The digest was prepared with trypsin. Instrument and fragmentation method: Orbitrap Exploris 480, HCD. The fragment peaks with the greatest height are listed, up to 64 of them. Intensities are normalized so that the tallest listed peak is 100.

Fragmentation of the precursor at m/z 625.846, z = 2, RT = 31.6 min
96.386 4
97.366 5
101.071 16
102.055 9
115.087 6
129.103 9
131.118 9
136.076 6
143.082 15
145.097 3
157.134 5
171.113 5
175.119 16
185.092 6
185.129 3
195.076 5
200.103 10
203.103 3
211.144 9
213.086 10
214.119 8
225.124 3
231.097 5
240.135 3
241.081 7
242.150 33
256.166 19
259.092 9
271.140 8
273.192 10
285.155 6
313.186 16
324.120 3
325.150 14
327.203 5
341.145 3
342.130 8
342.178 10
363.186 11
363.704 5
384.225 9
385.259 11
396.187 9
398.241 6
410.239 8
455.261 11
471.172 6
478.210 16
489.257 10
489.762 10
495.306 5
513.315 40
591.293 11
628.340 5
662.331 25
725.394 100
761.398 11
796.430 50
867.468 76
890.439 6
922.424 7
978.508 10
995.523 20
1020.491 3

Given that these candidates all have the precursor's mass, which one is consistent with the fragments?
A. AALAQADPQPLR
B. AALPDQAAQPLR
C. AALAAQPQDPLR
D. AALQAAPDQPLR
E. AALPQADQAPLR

Best fit: D
Ion types: b and y; matched: 10 for A, 6 for B, 9 for C, 12 for D and 5 for E.

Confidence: confident
Labelled peaks: 101.071 is imm Q; 115.087 is a(2); 143.082 is b(2); 157.134 is internal AL-28; 175.119 is y(1); 185.092 is internal PD-28; 185.129 is internal AL; 200.103 is internal QA; 211.144 is internal PL; 213.086 is internal PD; 240.135 is internal AAP; 242.150 is internal LQ; 256.166 is b(3); 271.140 is internal QAA; 313.186 is internal ALQ; 341.145 is internal PDQ; 384.225 is b(4); 385.259 is y(3); 455.261 is b(5); 489.257 is y(9)-18^2; 489.762 is y(9)-18^2 isotope; 495.306 is y(4)-18; 513.315 is y(4); 628.340 is y(5); 725.394 is y(6); 796.430 is y(7); 867.468 is y(8); 978.508 is y(9)-17; 995.523 is y(9)
Looks chimeric with: ETEEVALDGMR [z=2] - 231.097 is b(2); 478.210 is y(4); 591.293 is y(5); 662.331 is y(6); 761.398 is y(7); 890.439 is y(8)